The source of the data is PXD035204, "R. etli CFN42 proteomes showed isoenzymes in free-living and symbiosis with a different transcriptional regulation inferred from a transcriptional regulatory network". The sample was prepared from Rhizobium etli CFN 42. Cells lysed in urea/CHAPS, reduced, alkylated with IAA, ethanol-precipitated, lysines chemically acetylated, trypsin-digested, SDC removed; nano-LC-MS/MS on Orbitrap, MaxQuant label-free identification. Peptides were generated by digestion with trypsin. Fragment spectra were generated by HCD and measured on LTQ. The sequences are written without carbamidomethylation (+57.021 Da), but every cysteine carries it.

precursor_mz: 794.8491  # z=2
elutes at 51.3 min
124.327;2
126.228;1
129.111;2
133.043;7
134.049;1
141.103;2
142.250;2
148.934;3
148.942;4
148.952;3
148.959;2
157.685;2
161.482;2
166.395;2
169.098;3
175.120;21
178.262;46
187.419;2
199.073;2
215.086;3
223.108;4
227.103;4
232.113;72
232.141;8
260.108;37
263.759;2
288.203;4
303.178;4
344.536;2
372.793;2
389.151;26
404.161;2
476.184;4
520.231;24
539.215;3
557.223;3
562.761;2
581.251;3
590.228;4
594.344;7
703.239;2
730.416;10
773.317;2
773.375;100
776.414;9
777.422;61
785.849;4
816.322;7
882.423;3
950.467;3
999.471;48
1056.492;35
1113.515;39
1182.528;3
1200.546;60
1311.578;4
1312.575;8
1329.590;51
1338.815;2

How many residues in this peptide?
16 residues in total.

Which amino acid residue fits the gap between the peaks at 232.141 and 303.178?
The spacing of 71.037 matches alanine (A), whose residue mass is 71.037.

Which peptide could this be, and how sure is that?
CVESGGPEPGVGCAGR (confident, 99%)

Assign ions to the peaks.
175.12  y1
232.14  y2
303.18  y3
520.23  y5
773.38  y8
999.47  y10
1056.49  y11
1113.52  y12
1200.55  y13
1329.59  y14
260.11  b2
389.15  b3
476.18  b4
590.23  b6
816.32  b8
1182.53  y13-H2O
1311.58  y14-H2O
1312.58  y14-NH3
133.04  a1
232.11  a2
785.85  p-H2O²⁺
227.10  PE internal

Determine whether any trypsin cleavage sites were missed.
No.

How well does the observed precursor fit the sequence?
The computed m/z is 794.8458; the error is therefore +4.2 ppm.

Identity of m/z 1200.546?
For m/z 1200.546, the assignment is y13: the last 13 residues (SGGPEPGVGCAGR), charge 1+.